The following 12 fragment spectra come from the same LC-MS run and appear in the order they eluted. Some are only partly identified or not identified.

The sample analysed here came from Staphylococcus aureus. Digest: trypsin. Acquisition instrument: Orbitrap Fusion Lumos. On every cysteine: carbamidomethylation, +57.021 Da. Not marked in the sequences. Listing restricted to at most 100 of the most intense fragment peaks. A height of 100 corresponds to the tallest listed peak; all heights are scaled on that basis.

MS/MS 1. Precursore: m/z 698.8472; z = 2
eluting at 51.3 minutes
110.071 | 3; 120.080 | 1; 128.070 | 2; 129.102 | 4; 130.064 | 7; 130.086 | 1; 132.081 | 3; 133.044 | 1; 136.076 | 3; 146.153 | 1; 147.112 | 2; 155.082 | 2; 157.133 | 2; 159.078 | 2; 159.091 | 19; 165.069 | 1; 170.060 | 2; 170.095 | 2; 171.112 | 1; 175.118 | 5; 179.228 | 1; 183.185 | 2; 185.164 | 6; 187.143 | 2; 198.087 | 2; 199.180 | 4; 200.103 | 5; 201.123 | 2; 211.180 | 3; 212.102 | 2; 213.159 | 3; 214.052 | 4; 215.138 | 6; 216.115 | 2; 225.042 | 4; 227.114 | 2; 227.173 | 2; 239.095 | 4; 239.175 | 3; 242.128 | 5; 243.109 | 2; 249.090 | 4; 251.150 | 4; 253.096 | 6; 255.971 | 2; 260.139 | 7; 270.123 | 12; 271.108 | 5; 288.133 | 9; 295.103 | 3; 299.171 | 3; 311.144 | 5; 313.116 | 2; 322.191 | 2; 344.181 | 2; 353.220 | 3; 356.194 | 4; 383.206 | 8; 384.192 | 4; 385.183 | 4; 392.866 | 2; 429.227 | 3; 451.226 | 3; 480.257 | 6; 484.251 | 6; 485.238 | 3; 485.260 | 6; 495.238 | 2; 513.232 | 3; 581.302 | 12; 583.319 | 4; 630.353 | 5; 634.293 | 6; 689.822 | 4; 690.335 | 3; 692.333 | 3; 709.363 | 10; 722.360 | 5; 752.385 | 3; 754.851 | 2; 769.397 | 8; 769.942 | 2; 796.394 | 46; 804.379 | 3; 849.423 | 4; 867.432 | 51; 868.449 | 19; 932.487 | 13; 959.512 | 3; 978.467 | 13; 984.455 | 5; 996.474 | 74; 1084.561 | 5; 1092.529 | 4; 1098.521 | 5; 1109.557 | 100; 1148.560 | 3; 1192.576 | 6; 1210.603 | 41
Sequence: WTLEASQTGTFR
Match probability: 99%
Theoretical neutral mass: 1395.6783 Da
Protein: Probable quinol oxidase subunit 2 (qoxA, Q99V36)
Observed mass: 1395.680 Da
Peak annotations: imm(F) at 120.080, int(AS) at 159.078, imm(W) at 159.091, y1 at 175.118, int(TL-CO) at 187.143, int(TL) at 215.138, a2 at 260.139, b2-H2O at 270.123, b2 at 288.133, y2 at 322.191, int(TLE) at 344.181, b3-H2O at 383.206, y4 at 480.257, y5 at 581.302, prec-NH3 2+ at 690.335, y6-NH3 at 692.333, y6 at 709.363, y7 at 796.394, y8-H2O at 849.423, y8 at 867.432, y9-H2O at 978.467, y9 at 996.474, y10-NH3 at 1092.529, y10 at 1109.557, y11 at 1210.603

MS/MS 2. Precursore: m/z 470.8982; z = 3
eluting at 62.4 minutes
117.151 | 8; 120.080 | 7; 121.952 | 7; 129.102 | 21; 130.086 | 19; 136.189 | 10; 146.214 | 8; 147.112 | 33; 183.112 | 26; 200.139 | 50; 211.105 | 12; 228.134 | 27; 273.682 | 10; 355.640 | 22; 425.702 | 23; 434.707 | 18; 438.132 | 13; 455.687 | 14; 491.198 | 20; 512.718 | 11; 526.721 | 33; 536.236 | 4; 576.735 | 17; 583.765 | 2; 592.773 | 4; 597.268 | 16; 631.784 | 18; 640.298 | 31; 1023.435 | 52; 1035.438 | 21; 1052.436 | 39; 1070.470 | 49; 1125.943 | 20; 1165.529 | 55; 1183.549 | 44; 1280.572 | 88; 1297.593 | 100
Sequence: INISDEAIEAAVK + a calcium ion in place of two protons (+37.947 Da) (site open)
Match probability: 90%
Protein: ATP-dependent Clp protease ATP-binding subunit ClpC (clpC, Q99W78)
Observed mass: 1409.673 Da
Peak annotations: y1-H2O at 129.102, y1-NH3 at 130.086, y1 at 147.112, a2 at 200.139, b2-NH3 at 211.105, b2 at 228.134, y8-H2O 2+ at 425.702, y8 2+ at 434.707, y11-NH3 2+ at 583.765, y12-H2O 2+ at 640.298, b9 at 1023.435, y10 at 1070.470, y11-H2O at 1165.529, y11 at 1183.549, y12-NH3 at 1280.572, y12 at 1297.593

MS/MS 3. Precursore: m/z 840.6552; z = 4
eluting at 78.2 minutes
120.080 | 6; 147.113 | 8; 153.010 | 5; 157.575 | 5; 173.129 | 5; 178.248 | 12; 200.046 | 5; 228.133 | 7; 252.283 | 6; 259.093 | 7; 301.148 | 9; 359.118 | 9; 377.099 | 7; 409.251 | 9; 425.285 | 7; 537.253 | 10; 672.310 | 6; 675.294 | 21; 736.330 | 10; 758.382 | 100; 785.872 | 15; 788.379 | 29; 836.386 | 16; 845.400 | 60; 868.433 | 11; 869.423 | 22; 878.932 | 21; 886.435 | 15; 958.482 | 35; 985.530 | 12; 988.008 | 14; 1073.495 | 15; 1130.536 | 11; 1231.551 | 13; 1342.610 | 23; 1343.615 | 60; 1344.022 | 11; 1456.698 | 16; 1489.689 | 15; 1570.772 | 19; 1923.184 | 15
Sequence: KGESADSLGLDGTEEISVNIDENVQPHDYVK at M+1
Match probability: 99%
Theoretical neutral mass: 3357.5848 Da
Protein: Aconitate hydratase A (acnA, P63433)
Observed mass: 3358.592 Da (M+1 peak)
Peak annotations: y1 at 147.113, int(NI) at 228.133, int(EE) at 259.093, int(SVN) at 301.148, int(DEN) at 359.118, y3 at 409.251, b11 2+ at 537.253, y11 2+ at 672.310, b7 at 675.294, b15-H2O 2+ at 736.330, y6 at 758.382, y13 2+ at 785.872, b8 at 788.379, b17-H2O 2+ at 836.386, b9 at 845.400, y7-H2O at 868.433, y7-NH3 at 869.423, y15 2+ at 878.932, y7 at 886.435, b10 at 958.482, b11 at 1073.495, b12 at 1130.536, b14-H2O at 1342.610, y11 at 1343.615, y12 at 1456.698, b15 at 1489.689, y13 at 1570.772

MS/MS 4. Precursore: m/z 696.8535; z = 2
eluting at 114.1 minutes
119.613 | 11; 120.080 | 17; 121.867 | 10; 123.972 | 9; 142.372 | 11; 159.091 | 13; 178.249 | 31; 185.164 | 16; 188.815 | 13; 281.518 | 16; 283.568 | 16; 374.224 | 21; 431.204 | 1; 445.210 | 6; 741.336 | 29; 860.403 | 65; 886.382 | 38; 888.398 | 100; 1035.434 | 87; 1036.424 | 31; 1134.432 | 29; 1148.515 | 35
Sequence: FGVHGENFM(+15.99)ILL
Match probability: 80%
Close rivals: something else, probability 20%
Observed mass: 1391.692 Da
Peak annotations: imm(F) at 120.080, b7 at 741.336, a8 at 860.403, b8 at 888.398, b9 at 1035.434, b10 at 1148.515

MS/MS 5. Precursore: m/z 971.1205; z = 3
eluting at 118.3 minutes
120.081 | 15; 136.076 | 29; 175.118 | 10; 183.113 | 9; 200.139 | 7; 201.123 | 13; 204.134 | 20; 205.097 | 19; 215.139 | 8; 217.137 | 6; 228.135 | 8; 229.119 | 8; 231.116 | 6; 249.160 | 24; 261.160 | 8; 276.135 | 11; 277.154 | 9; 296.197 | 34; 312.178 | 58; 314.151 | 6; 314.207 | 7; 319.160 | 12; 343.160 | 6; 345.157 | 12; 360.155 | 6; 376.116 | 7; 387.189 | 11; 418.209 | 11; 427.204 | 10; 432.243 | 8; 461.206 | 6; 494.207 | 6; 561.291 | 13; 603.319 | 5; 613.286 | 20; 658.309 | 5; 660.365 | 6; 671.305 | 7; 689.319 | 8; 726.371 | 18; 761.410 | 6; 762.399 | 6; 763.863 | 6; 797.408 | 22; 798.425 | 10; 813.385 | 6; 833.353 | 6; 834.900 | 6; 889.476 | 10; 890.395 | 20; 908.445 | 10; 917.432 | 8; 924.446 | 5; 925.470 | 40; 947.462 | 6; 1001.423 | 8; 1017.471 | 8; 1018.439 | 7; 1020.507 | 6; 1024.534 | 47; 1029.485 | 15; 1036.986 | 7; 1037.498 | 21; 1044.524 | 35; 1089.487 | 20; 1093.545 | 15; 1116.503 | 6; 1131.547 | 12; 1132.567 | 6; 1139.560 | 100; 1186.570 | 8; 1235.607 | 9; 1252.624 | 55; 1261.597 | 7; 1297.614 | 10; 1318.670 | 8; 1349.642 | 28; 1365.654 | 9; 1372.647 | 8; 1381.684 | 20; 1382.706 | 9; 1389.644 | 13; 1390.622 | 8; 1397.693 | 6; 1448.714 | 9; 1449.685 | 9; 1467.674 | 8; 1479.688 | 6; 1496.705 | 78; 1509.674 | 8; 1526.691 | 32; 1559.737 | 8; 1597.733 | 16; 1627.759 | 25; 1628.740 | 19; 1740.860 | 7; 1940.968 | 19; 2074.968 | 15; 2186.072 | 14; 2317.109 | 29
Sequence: FGASMVMIGSLFAAHEESPGETVELDGK at M+2
Match probability: 90%
Theoretical neutral mass: 2908.3623 Da
Protein: GMP reductase (guaC, P60562)
Observed mass: 2910.340 Da (M+2 peak)
Peak annotations: imm(F) at 120.081, y2 at 204.134, b2 at 205.097, b3 at 276.135, y3 at 319.160, b4-H2O at 345.157, int(GETV) at 387.189, y4 at 432.243, b5 at 494.207, y5 at 561.291, int(PGETVE) at 613.286, y6 at 660.365, y7 at 761.410, y14 2+ at 763.863, y16 2+ at 834.900, y9 at 947.462, y20 2+ at 1036.986, y10 at 1044.524, y21 2+ at 1093.545, b22-H2O 2+ at 1116.503, y11 at 1131.547, b14-H2O at 1365.654, y27-H2O 2+ at 1372.647, y13 at 1389.644, y14-NH3 at 1509.674, y14 at 1526.691, y15 at 1597.733, y21 at 2186.072, y22 at 2317.109

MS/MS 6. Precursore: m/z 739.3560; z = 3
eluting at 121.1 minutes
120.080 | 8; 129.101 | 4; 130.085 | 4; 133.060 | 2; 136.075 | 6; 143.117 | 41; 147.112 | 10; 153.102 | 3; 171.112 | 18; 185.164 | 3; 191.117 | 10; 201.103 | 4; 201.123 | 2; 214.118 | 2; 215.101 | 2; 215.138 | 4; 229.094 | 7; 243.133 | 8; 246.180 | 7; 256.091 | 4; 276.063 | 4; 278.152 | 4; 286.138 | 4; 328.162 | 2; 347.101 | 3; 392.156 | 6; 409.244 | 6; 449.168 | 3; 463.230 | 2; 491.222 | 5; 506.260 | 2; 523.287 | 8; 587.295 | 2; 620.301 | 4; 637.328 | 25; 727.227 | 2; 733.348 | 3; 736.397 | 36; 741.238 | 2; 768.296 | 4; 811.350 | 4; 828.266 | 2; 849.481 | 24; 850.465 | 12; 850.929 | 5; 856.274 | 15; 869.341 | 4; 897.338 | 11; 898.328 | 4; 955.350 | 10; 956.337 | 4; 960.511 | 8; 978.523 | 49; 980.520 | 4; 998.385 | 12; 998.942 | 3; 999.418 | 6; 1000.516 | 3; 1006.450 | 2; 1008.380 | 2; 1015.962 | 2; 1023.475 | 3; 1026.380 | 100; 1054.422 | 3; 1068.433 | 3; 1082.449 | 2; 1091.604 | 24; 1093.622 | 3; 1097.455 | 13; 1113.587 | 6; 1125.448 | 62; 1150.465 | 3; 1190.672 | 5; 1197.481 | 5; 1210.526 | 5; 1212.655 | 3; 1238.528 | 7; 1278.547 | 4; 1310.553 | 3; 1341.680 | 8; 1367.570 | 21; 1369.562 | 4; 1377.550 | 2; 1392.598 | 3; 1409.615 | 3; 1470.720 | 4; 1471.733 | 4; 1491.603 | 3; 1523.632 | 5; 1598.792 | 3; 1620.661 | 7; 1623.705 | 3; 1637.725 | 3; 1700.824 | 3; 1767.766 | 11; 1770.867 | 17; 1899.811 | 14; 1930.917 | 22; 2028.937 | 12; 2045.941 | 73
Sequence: AVDCATQEEVIELVNNYVK with a sodium ion in place of a proton (+21.982 Da); the site is not settled
Match probability: 90%
Observed mass: 2215.046 Da
Peak annotations: y1-H2O at 129.101, y1-NH3 at 130.085, imm(Y) at 136.075, a2 at 143.117, y1 at 147.112, b2-H2O at 153.102, b2 at 171.112, int(VN) at 214.118, int(VD) at 215.101, int(IE-CO) at 215.138, int(NN) at 229.094, int(IE) at 243.133, y2 at 246.180, int(DC) at 276.063, b3 at 286.138, int(VNN) at 328.162, int(DCA) at 347.101, int(NNY) at 392.156, y3 at 409.244, int(VNNY) at 491.222, y4-NH3 at 506.260, y4 at 523.287, y5-NH3 at 620.301, y5 at 637.328, prec-H2O 3+ at 733.348, y6 at 736.397, y7 at 849.481, a8 at 869.341, b8 at 897.338, y8-H2O at 960.511, y8 at 978.523, a9 at 998.385, b9-H2O at 1008.380, y17 2+ at 1023.475, b9 at 1026.380, y9 at 1091.604, a10 at 1097.455, b10 at 1125.448, y10 at 1190.672, a11 at 1210.526, b11 at 1238.528, b12 at 1367.570, y13 at 1598.792, y15 at 1770.867, y16 at 1930.917, y17-NH3 at 2028.937, y17 at 2045.941

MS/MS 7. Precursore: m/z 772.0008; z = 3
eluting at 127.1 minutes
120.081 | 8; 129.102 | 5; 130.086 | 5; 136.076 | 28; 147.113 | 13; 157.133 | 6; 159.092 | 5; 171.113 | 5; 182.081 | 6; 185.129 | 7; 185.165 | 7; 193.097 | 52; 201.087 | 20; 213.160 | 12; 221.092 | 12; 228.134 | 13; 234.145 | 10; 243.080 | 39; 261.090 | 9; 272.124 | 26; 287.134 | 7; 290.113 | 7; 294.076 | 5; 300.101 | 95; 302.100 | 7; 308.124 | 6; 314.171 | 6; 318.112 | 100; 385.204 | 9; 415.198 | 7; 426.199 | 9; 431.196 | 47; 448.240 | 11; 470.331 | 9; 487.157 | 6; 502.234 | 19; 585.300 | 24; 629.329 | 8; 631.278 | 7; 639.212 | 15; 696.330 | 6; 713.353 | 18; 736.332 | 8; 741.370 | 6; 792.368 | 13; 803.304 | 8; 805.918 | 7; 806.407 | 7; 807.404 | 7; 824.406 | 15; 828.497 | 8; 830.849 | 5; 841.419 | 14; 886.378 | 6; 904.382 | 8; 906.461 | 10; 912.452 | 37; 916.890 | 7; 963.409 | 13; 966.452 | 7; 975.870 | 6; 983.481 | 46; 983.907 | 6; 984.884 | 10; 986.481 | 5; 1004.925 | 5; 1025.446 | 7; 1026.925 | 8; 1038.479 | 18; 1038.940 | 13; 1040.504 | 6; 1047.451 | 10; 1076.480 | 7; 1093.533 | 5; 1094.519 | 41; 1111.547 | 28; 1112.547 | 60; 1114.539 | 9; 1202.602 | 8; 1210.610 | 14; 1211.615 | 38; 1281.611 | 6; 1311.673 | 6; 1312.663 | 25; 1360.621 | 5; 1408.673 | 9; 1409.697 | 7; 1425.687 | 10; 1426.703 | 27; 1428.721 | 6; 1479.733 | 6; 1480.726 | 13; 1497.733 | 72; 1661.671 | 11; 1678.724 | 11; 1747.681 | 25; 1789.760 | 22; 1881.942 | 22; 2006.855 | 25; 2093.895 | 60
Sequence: GYSAEQMVEELSQDFTNISK and a calcium ion in place of two protons (+37.947 Da), position not fixed by the fragments
Match probability: 30%
Close rivals: something else, probability 70%
Observed mass: 2312.981 Da
Peak annotations: imm(F) at 120.081, y1-H2O at 129.102, y1-NH3 at 130.086, imm(Y) at 136.076, y1 at 147.113, a2 at 193.097, b2 at 221.092, y2 at 234.145, b3-H2O at 290.113, b3 at 308.124, y7-H2O at 806.407, y7-H2O M+1 at 807.404, y7 at 824.406, y14-H2O 2+ at 830.849, y18-NH3 2+ at 1038.940, y18 2+ at 1047.451, y11 at 1281.611, y14 at 1678.724, y15-NH3 at 1789.760, y17 at 2006.855, y18 at 2093.895

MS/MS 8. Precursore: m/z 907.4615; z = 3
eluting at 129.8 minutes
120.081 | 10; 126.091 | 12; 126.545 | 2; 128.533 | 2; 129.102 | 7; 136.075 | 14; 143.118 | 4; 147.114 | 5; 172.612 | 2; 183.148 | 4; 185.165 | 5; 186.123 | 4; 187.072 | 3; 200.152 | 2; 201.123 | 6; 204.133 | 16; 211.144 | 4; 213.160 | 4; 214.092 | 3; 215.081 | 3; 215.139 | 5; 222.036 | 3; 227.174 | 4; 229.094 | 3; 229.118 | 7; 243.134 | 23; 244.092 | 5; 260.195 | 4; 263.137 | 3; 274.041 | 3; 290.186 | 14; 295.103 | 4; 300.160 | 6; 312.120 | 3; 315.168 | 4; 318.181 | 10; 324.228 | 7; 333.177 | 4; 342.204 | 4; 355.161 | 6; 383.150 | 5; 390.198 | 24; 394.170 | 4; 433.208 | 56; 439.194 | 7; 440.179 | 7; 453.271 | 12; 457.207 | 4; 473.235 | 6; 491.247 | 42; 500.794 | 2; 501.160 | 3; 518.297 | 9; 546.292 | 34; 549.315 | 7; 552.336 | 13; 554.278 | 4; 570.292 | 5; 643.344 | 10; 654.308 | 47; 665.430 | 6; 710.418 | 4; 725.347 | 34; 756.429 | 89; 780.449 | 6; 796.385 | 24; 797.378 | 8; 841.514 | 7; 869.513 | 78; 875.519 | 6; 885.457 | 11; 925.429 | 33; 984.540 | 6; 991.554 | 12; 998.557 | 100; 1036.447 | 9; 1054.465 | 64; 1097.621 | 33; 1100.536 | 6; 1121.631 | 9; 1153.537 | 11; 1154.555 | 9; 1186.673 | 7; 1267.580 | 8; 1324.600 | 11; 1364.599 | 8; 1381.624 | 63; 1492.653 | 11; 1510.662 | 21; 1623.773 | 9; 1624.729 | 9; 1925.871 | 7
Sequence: K(+42.01)FDLPIIEVIEGGNVEEAAYTGEGK
Match probability: 85%
Close rivals: something else, probability 15%
Theoretical neutral mass: 2719.3592 Da
Protein: Leucine--tRNA ligase (leuS, P67512)
Observed mass: 2719.363 Da
Peak annotations: imm(F) at 120.081, imm(K(ac)-NH3) at 126.091, y1-H2O at 129.102, imm(Y) at 136.075, a1 at 143.118, y1 at 147.114, int(LP-CO) at 183.148, int(VI-CO) at 185.165, y2-H2O at 186.123, int(EG) at 187.072, int(DL-CO) at 201.123, y2 at 204.133, int(LP) at 211.144, int(VI) at 213.160, int(IE-CO) at 215.139, int(II) at 227.174, int(GGN) at 229.094, int(DL) at 229.118, int(IE) at 243.134, int(EGG) at 244.092, a2 at 290.186, y3-H2O at 315.168, b2 at 318.181, int(LPI) at 324.228, y3 at 333.177, int(IEV) at 342.204, y4 at 390.198, b3 at 433.208, int(PIIE) at 453.271, y5-H2O at 473.235, y5 at 491.247, a4 at 518.297, b4 at 546.292, b9 2+ at 549.315, int(PIIEV) at 552.336, b5 at 643.344, y6 at 654.308, y7 at 725.347, b6 at 756.429, y8 at 796.385, a7 at 841.514, b7 at 869.513, y9 at 925.429, b8 at 998.557, y10 at 1054.465, b9 at 1097.621, y11 at 1153.537, y12 at 1267.580, y13 at 1324.600, y14-NH3 at 1364.599, y14 at 1381.624, y15-H2O at 1492.653, y15 at 1510.662

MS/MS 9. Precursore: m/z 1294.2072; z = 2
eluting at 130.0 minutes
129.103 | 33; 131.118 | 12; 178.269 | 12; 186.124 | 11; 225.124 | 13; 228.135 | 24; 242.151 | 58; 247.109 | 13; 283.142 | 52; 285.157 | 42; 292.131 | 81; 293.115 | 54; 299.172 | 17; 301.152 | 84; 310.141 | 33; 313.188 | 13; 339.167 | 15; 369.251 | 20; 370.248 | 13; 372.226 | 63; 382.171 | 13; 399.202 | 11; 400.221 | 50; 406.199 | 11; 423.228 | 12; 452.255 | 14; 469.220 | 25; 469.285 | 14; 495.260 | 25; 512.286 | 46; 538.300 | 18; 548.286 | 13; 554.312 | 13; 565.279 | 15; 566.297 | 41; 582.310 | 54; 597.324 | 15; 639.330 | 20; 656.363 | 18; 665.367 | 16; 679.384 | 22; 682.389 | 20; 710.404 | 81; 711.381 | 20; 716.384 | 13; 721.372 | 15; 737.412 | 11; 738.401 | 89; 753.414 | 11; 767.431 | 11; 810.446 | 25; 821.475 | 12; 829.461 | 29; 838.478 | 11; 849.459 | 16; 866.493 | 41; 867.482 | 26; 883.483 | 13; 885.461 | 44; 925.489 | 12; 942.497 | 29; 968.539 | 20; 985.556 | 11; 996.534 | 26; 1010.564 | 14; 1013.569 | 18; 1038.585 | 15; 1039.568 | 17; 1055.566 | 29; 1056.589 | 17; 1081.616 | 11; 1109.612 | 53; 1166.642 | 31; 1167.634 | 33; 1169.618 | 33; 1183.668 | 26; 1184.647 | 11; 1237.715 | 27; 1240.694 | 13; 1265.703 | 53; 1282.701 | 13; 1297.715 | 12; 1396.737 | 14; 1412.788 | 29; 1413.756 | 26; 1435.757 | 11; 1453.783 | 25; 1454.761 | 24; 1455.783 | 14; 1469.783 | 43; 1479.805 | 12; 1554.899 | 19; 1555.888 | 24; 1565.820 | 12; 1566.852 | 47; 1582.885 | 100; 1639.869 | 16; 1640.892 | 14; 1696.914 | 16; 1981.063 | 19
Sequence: VSNVKPGQWLGVFGIGGLGNLALQY
Match probability: 98%
Theoretical neutral mass: 2586.3958 Da
Protein: Alcohol dehydrogenase (adh, Q99W07)
Observed mass: 2586.400 Da
Peak annotations: int(GIG) at 228.135, b3-H2O at 283.142, int(LGN) at 285.157, y2-H2O at 292.131, y2-NH3 at 293.115, int(NLA) at 299.172, b3 at 301.152, y2 at 310.141, int(ALQ) at 313.188, a4 at 372.226, b4 at 400.221, y3-NH3 at 406.199, y3 at 423.228, int(PGQW) at 469.220, int(PGQWLG) at 639.330, b7-NH3 at 665.367, b7 at 682.389, b8 at 810.446, b19-NH3 2+ at 925.489, a9 at 968.539, b9 at 996.534, b21-H2O 2+ at 1038.585, a10 at 1081.616, b10 at 1109.612, b11 at 1166.642, a12 at 1237.715, b12 at 1265.703, b13 at 1412.788, b14 at 1469.783, b15-NH3 at 1565.820, b15 at 1582.885, b16 at 1639.869, b17 at 1696.914, b20 at 1981.063

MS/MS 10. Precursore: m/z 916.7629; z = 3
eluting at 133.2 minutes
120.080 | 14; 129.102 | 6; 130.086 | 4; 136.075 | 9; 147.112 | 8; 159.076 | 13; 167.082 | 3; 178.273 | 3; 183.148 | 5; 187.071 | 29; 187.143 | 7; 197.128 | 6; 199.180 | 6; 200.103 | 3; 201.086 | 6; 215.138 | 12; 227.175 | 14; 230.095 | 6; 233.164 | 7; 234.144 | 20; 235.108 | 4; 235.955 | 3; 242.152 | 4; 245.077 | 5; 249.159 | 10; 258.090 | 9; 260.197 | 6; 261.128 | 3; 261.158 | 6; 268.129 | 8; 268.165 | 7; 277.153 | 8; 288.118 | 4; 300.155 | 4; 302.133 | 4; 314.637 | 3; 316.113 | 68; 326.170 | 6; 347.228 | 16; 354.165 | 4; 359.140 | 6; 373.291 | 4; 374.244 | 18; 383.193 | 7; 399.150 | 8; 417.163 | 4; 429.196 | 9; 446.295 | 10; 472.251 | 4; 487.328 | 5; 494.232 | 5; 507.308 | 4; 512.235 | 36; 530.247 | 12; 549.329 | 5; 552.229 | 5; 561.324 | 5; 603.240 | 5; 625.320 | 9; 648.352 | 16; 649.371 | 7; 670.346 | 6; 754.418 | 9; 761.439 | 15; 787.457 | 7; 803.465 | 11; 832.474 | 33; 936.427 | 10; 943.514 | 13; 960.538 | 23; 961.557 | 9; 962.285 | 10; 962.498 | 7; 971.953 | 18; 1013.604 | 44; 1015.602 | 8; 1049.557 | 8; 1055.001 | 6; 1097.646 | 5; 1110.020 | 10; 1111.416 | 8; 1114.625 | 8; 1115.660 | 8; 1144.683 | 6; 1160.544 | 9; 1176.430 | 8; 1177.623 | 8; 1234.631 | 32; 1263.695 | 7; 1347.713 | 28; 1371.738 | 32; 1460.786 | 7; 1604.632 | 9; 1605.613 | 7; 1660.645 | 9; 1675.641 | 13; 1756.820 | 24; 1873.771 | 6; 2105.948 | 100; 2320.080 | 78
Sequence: DAEITIYADGSDESDAIQAISDVLSK and a sodium ion in place of a proton (+21.982 Da), position not fixed by the fragments
Match probability: 90%
Observed mass: 2747.267 Da
Peak annotations: y1-H2O at 129.102, y1-NH3 at 130.086, imm(Y) at 136.075, y1 at 147.112, a2 at 159.076, b2 at 187.071, int(QA) at 200.103, int(AE) at 201.086, y4-NH3 2+ at 215.138, y2 at 234.144, int(YA) at 235.108, int(IQ) at 242.152, int(IY-CO) at 249.159, int(IY) at 277.153, a3 at 288.118, int(DAI) at 300.155, int(SDV) at 302.133, b3 at 316.113, y3 at 347.228, b4 at 429.196, y4 at 446.295, y9-NH3 2+ at 472.251, b5-H2O at 512.235, b5 at 530.247, y5 at 561.324, b6-H2O at 625.320, y6 at 648.352, y7 at 761.439, y8 at 832.474, y18 2+ at 936.427, y9-NH3 at 943.514, y9 at 960.538, y19 2+ at 971.953, y21 2+ at 1110.020, y22 2+ at 1160.544, b15 at 1604.632, b16 at 1675.641, y17 at 1756.820, y20 at 2105.948, y22 at 2320.080

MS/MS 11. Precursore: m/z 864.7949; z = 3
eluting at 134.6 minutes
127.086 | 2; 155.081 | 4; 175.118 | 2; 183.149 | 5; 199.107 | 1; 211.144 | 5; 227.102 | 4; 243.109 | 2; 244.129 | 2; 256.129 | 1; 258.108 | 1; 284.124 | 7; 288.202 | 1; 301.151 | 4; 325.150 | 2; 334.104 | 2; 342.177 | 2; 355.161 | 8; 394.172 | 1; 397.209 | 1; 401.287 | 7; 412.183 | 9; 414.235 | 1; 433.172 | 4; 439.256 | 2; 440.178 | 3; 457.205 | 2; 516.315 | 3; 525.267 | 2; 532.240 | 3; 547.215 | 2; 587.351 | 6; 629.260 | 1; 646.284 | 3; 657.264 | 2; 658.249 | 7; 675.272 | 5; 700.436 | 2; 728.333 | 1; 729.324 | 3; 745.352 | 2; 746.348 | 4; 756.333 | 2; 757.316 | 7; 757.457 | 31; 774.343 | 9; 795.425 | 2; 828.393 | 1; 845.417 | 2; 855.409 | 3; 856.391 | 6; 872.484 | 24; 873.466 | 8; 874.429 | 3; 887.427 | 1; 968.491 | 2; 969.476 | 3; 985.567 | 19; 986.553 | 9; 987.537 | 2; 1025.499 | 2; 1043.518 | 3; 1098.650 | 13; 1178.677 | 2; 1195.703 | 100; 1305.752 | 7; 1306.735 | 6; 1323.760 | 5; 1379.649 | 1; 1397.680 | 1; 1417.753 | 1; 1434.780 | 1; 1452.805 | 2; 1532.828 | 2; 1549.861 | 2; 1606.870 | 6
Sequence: QNVDW(+31.99)VVIGPEQPLIDGLADILR
Match probability: 90%
Theoretical neutral mass: 2591.3595 Da
Protein: Phosphoribosylamine--glycine ligase (purD, P65895)
Observed mass: 2591.363 Da
Peak annotations: int(GP-CO) at 127.086, int(GP) at 155.081, y1 at 175.118, int(PL-CO) at 183.149, int(PE-CO) at 199.107, int(PL) at 211.144, int(PE) at 227.102, b2 at 243.109, int(EQ) at 258.108, int(GPE) at 284.124, y2 at 288.202, b3-NH3 at 325.150, int(DW(+31.99)) at 334.104, b3 at 342.177, int(PEQ) at 355.161, int(IGPE) at 397.209, y3 at 401.287, int(GPEQ) at 412.183, int(VDW(+31.99)) at 433.172, int(PLID) at 439.256, b4-NH3 at 440.178, b4 at 457.205, y4 at 516.315, int(VDW(+31.99)V) at 532.240, int(NVDW(+31.99)) at 547.215, y5 at 587.351, b5-H2O at 657.264, b5-NH3 at 658.249, b5 at 675.272, y6 at 700.436, a6 at 746.348, b6-H2O at 756.333, b6-NH3 at 757.316, y7 at 757.457, b6 at 774.343, y15-NH3 2+ at 795.425, b7-NH3 at 856.391, y8 at 872.484, b8-H2O at 968.491, b8-NH3 at 969.476, y9 at 985.567, b9-H2O at 1025.499, b9 at 1043.518, y10 at 1098.650, y11-NH3 at 1178.677, y11 at 1195.703, y12-H2O at 1305.752, y12-NH3 at 1306.735, y12 at 1323.760, b12-H2O at 1379.649, b12 at 1397.680, y13 at 1452.805, y14-NH3 at 1532.828, y14 at 1549.861, y15 at 1606.870

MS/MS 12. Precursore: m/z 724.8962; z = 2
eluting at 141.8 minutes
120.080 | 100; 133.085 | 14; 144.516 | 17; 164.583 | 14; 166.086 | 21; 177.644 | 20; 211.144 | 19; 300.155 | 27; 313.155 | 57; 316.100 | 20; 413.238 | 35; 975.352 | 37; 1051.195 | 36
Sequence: LADIVLWDPIFF
Match probability: 90%
Theoretical neutral mass: 1447.7751 Da
Protein: Urease subunit alpha (ureC, P67403)
Observed mass: 1447.778 Da
Peak annotations: imm(F) at 120.080, y1 at 166.086, int(PI) at 211.144, b3 at 300.155, y2 at 313.155, b4 at 413.238